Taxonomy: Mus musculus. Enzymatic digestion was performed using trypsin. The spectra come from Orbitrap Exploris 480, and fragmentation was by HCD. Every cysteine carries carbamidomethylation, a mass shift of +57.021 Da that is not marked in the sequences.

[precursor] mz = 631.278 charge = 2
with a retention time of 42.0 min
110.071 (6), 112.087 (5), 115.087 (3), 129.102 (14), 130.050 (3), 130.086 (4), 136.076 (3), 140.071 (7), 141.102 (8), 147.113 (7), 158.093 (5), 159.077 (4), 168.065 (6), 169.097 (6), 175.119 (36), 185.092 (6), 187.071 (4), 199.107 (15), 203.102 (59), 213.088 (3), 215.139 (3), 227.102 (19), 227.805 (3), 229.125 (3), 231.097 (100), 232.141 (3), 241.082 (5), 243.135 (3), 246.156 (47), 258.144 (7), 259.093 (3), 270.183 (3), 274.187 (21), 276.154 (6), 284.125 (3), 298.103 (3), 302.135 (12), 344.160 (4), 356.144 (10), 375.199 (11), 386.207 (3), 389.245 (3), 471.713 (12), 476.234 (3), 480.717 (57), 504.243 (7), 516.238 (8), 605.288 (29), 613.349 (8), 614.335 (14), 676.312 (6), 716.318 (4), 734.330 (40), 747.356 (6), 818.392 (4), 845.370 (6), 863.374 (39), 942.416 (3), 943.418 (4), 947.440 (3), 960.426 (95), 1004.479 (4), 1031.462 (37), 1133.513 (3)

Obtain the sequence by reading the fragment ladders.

The neutral mass is 1260.541 Da for the 2+ precursor at m/z 631.278.

y fragments, read from the C-terminus, starting with one water and one proton (19.018):
y1 175.119: +156.101 = R
y3 375.199: +200.080 = a gap, perhaps A + E
y4 504.243: +129.044 = E
y5 605.288: +101.045 = T
y6 734.330: +129.042 = E
y7 863.374: +129.044 = E
y8 960.426: +97.052 = P
y9 1031.462: +71.036 = A
The last y ion falls 230.09 short of MH+, which corresponds to a gap, perhaps E + T

b series from the N-terminal end, starting value H+ (1.007):
b2 231.097: +230.090 = a gap, perhaps E + T, or M + V
b3 302.135: +71.038 = A

Reading, N- to C-terminus: <230.090>APEETE<200.080>R (unresolved stretches are given as masses).

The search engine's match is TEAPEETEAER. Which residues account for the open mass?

TE weighs 230.090, for the gap of 230.090.
AE weighs 200.080, for the gap of 200.080.
Calculated mass 1260.547 Da; observed 1260.541 Da.

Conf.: firm, 99%
Ion assignments:
231.097: b2
960.426: y8
203.102: a2
480.717: y8(2+)
734.330: y6
863.374: y7
1031.462: y9
175.119: y1
605.288: y5
227.102: int(PE)
199.107: int(PE-CO)
302.135: b3
471.713: y8-H2O(2+)
375.199: y3
356.144: int(PEE)
516.238: y9(2+)
141.102: int(AP-CO)
504.243: y4
169.097: int(AP)
845.370: y7-H2O
241.082: int(EE-H2O)
158.093: y1-NH3
112.087: immonium R-NH3
716.318: y6-H2O
943.418: y8-H2O 13C
213.088: b2-H2O
284.125: b3-H2O
942.416: y8-H2O
259.093: int(EE)
Looks chimeric with: EGEEAAAEAEEK/2 at m/z 631.77, with y1 147.113, b2 187.071, y2 276.154, y4 476.234, y6 676.312, y7 747.356, y8 818.392